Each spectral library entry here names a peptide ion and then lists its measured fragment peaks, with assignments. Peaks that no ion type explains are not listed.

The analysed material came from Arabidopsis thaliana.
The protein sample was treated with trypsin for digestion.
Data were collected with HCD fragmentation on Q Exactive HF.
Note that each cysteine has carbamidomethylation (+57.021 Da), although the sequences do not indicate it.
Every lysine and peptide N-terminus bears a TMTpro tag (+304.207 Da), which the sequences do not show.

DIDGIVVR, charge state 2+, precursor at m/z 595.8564
112.09	13 <R-NH3 immonium>
158.09	17 <y_1-NH3>
175.12	99 <y_1>
257.16	8 <y_2-NH3>
274.19	6 <y_2>
286.14	8 <internal-IDG>
305.21	41 <cleaved tag>
329.69	5 <y_6²⁺>
356.23	10 <y_3-NH3>
373.26	6 <y_3>
420.24	20 <b_1>
533.32	7 <b_2>
543.36	100 <y_5>
648.35	16 <b_3>
705.37	26 <b_4>
771.47	37 <y_7>
790.46	7 <a_5>
818.46	20 <b_5>
Posterior probability: 99%

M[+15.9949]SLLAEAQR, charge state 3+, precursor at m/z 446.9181
101.07	11 <Q immonium>
102.06	20 <E immonium>
112.09	7 <R-NH3 immonium>
157.13	10 <internal-LA-CO>
158.09	10 <y_1-NH3>
173.09	18 <internal-AE-CO>
175.12	53 <y_1>
183.08	7 <internal-AE-H2O>
185.13	15 <internal-LA>
200.10	12 <internal-AQ>
201.09	18 <internal-AE>
272.12	4 <internal-AEA>
286.15	22 <y_2-NH3>
303.18	6 <y_2>
305.21	47 <cleaved tag>
314.17	5 <internal-LAE>
357.19	9 <y_3-NH3>
374.21	47 <y_3>
452.25	61 <b_1>
475.28	32 <b_2-CH4SO>
485.25	6 <y_4-H2O>
503.26	38 <y_4>
511.29	17 <a_2>
521.27	28 <b_2-H2O>
539.28	100 <b_2>
557.27	5 <y_5-NH3>
574.30	90 <y_5>
588.37	12 <b_3-CH4SO>
624.37	14 <a_3>
634.35	5 <b_3-H2O>
652.37	27 <b_3>
687.38	67 <y_6>
765.45	4 <b_4>
Posterior probability: 99%

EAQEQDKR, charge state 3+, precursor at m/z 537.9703
101.07	21 <Q immonium>
102.06	19 <E immonium>
112.09	18 <R-NH3 immonium>
157.11	7 <y_1-H2O>
158.09	14 <y_1-NH3>
175.12	73 <y_1>
304.21	100 <y_2²⁺>
406.26	12 <a_1>
425.76	18 <y_4²⁺>
434.26	58 <b_1>
477.30	7 <a_2>
505.29	36 <b_2>
589.83	22 <y_7²⁺>
590.40	11 <y_2-NH3>
607.42	36 <y_2>
633.35	34 <b_3>
705.42	9 <y_3-NH3>
734.40	6 <a_4>
762.39	22 <b_4>
890.45	8 <b_5>
1178.65	6 <y_7>
Posterior probability: 99%